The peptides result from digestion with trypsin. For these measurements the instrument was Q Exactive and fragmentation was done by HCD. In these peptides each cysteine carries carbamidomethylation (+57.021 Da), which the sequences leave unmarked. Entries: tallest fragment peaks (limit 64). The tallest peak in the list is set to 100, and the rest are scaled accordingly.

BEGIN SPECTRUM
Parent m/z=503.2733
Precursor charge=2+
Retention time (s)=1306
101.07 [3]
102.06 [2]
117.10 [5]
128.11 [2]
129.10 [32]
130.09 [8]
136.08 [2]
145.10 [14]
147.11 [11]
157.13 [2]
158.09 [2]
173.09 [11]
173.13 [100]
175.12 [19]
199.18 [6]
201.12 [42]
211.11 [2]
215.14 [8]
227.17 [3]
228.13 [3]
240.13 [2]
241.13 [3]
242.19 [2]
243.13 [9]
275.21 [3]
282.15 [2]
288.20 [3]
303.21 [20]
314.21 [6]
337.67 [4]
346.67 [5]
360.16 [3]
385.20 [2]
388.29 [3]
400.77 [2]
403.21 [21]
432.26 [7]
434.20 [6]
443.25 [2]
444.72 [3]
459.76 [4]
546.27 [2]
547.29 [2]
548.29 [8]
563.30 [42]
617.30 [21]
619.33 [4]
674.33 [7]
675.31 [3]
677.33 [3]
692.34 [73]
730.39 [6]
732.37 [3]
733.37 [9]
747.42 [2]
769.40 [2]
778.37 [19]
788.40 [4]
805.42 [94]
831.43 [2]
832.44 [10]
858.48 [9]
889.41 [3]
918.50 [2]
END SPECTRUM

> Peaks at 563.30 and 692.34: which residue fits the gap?
Difference 129.04, in line with glutamate (E) (residue mass 129.04).

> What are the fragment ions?
y1 +R (175.12); y2 +K (303.21); y3 +E (432.26); y4 +M (563.30); y4(2+) (282.15); y5 +E (692.34); y5(2+) (346.67); y6 +L (805.42); y6(2+) (403.21); y7 +L (918.50); y7(2+) (459.76); b2 +SL (201.12); b3 +L (314.21); b4 +E (443.25); b7 +MEK (831.43); y1-NH3 (158.09); y4-NH3 (546.27); y5-H2O (674.33); y5-NH3 (675.31); y5-H2O(2+) (337.67); y6-NH3 (788.40); a2 (173.13); internal LL-CO (199.18); internal LE-CO (215.14); internal LL (227.17); internal LE (243.13); immonium E (102.06)

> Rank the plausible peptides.
- SLLEMEKR 99%

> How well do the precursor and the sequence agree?
The calculated m/z equals 503.2735; accordingly, the error equals -0.4 ppm.

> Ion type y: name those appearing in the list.
y1, y2, y3, y4, y5, y6 and y7.